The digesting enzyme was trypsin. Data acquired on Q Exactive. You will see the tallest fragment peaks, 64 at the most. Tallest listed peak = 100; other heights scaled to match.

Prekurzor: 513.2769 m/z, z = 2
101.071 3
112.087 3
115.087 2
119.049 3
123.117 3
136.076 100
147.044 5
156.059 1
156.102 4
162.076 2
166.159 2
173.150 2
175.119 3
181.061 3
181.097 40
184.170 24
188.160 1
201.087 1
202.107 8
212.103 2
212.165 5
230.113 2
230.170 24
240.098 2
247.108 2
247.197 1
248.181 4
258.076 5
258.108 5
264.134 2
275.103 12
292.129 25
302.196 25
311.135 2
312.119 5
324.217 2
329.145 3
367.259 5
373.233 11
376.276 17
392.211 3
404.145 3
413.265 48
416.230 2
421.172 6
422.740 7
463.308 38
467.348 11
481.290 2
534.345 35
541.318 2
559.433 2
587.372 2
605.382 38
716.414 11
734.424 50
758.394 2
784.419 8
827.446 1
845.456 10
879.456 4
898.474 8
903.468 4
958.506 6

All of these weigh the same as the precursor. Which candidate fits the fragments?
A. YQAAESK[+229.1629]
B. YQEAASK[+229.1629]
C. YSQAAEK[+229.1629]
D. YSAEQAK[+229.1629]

B, peptide YQEAASK[+229.1629].

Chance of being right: 0.99
Explained peaks: 376.28 y_1 | 463.31 y_2 | 534.35 y_3 | 605.38 y_4 | 734.42 y_5 | 292.13 b_2 | 421.17 b_3 | 587.37 y_4-H2O | 716.41 y_5-H2O | 845.46 y_6-NH3 | 422.74 y_6-H2O++ | 275.10 b_2-NH3 | 404.15 b_3-NH3 | 264.13 a_2 | 201.09 internal EA | 212.10 internal AAS-H2O | 230.11 internal AAS | 240.10 internal QE-H2O | 258.11 internal QE | 311.14 internal QEA-H2O | 329.15 internal QEA | 101.07 immonium Q | 136.08 immonium Y | 230.17 intact tag